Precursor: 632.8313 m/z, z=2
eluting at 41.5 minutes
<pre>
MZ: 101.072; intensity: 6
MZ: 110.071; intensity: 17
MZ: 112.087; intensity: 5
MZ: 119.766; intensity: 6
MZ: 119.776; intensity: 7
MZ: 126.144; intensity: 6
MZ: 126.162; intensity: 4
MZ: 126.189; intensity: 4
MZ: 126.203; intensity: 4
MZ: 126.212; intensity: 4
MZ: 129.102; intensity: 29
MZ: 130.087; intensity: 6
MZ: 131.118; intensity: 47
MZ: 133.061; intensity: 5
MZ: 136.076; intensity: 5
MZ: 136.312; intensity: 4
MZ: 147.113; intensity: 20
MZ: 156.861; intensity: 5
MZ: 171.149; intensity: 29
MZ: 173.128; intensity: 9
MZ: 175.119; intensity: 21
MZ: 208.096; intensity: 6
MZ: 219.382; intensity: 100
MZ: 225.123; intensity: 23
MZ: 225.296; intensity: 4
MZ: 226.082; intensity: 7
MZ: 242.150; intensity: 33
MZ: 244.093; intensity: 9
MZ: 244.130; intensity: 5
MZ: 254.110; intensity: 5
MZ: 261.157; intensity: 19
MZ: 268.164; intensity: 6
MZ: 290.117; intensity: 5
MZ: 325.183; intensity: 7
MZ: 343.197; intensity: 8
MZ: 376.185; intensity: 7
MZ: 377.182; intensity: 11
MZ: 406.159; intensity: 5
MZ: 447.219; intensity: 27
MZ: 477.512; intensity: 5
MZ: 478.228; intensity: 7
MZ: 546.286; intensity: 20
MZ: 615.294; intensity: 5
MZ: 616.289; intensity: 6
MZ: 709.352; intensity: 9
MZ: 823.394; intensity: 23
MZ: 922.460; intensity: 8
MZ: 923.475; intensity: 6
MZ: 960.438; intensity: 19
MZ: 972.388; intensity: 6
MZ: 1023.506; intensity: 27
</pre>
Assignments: 147.11 is y1, 261.16 is y2, 376.19 is y3, 447.22 is y4, 546.29 is y5, 709.35 is y6, 823.39 is y7, 922.46 is y8, 1023.51 is y9, 242.15 is b2, 343.20 is b3, 129.10 is y1-H2O, 130.09 is y1-NH3, 244.13 is y2-NH3, 225.12 is b2-NH3, 325.18 is b3-H2O, 377.18 is internal VNY, 478.23 is internal TVNY, 101.07 is imm(Q), 136.08 is imm(Y)
Rank 1: LQTVNYVADNK
Confidence: 0.99
Intensity explained: 45%
Bonds covered: 9 of 10
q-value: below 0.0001

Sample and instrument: Species: Drosophila melanogaster. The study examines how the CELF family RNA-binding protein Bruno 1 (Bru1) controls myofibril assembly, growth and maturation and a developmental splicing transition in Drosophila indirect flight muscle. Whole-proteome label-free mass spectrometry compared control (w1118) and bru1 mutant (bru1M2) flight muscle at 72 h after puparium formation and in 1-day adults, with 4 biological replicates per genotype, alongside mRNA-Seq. The sample: material: flight muscle. Peptides were generated by digestion with trypsin. The fragmentation method was HCD, and the measurements were made on Q Exactive HF.